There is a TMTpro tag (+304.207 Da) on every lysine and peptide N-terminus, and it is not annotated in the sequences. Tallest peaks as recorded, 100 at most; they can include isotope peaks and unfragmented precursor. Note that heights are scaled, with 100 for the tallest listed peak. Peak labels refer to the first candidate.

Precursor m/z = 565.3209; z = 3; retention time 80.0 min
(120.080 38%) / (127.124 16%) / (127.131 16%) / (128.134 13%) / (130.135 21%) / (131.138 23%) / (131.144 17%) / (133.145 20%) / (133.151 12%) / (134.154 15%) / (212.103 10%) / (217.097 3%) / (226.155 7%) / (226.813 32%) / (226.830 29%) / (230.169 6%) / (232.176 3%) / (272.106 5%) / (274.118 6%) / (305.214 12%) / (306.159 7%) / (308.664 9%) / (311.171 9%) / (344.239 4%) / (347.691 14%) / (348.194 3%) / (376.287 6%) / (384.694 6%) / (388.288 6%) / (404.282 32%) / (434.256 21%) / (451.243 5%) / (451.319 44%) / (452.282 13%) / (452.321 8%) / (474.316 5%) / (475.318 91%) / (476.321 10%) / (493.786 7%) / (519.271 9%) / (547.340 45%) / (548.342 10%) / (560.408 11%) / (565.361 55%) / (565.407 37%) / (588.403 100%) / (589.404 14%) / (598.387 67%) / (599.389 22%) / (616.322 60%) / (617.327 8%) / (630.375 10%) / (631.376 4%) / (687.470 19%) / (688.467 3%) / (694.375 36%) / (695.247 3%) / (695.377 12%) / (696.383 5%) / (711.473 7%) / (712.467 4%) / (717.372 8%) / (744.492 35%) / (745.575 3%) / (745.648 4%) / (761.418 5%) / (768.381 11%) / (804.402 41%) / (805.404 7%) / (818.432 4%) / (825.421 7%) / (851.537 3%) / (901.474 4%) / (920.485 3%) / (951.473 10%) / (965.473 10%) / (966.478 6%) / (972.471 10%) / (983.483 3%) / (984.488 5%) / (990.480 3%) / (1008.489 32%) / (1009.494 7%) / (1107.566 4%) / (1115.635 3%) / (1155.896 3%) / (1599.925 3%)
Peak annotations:
ion	m/z
Imm-F	120.080
reporter	127.124
reporter	127.131
reporter	128.134
reporter	130.135
reporter	131.138
reporter	131.144
reporter	133.145
reporter	133.151
reporter	134.154
whole tag	305.214
b1+	434.256
y1+	451.319
y1+ iso1	452.321
b2+	547.340
b2+ iso1	548.342
y2+	598.387
y2+ iso1	599.389
b3-CH4SO+	630.375
b3-CH4SO+ iso1	631.376
b3+	694.375
b3+ iso1	695.377
b3+ iso2	696.383
y3+	711.473
b4-CH4SO+	761.418
b4+	825.421
y5-H2O+	851.537
b6-H2O+	965.473
b6-H2O+ iso1	966.478
b6+	983.483
Rank 1: ELM(ox)MGTIFK
Confidence in the match: leaning, 75%
Lower-ranked matches: ELM(ox)MGTLFK [doubtful, 25%]
Leucine and isoleucine cannot be told apart here.
Measured neutral mass: 1692.941 Da

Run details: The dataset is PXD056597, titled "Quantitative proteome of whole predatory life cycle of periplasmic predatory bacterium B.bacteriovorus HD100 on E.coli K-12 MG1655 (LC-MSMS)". Sample origin: Bdellovibrio bacteriovorus HD100. The sample: strain: HD100 and K-12 MG1655; material: cell pellet; genotype: wild type; medium: Ca/HEPES buffer. The protease used was trypsin. Run on Orbitrap Fusion Lumos.